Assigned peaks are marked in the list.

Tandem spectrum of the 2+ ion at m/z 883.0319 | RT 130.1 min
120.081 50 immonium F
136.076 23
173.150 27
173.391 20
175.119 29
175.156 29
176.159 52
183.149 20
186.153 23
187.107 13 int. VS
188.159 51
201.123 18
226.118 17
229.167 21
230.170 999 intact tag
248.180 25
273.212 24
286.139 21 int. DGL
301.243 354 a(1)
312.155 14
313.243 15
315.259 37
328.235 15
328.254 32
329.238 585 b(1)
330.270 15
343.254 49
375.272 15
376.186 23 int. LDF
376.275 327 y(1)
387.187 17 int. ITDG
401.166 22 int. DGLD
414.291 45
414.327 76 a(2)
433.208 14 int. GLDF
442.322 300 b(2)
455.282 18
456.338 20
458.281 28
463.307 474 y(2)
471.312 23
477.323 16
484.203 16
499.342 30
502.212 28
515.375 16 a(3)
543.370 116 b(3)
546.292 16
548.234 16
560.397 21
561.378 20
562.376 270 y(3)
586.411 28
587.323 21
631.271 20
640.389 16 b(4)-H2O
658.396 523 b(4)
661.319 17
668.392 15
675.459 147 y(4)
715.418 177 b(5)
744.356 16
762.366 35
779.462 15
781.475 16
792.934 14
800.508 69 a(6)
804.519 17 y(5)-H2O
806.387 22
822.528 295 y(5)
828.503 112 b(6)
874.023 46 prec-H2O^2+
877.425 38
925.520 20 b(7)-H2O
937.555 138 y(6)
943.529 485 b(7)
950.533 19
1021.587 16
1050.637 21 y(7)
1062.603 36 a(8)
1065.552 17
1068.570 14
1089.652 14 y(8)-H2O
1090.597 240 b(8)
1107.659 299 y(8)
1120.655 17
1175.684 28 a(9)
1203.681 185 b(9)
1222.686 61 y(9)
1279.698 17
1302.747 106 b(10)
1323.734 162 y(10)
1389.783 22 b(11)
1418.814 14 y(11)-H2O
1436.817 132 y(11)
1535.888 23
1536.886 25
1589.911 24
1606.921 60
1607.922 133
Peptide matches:
1. (+229.16)-VITDGLDFLVSK(+229.16) [high]
PTMs: a TMT 6/10/11-plex tag on the N-terminus and a TMT 6/10/11-plex tag on K12
Chemical formula: C76[13C]8H139N15[15N]2O23
Theoretical neutral mass: 1764.0439 Da
Explained intensity: 83%
Bond coverage: 11 of 11
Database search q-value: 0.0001
Source protein: CD109 antigen (TepII, A0ZWP1)
Position in protein: 990-1001
Order taken from the database: none

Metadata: The sample originates from Drosophila melanogaster. Sample conditions: run type: fraction series; strain: w1118; material: thorax (skeletal muscle), male; mixed conditions: age 1 week and 8 weeks; fraction: 6. The sample was digested using trypsin. MS/MS on Orbitrap Fusion, fragmentation by HCD.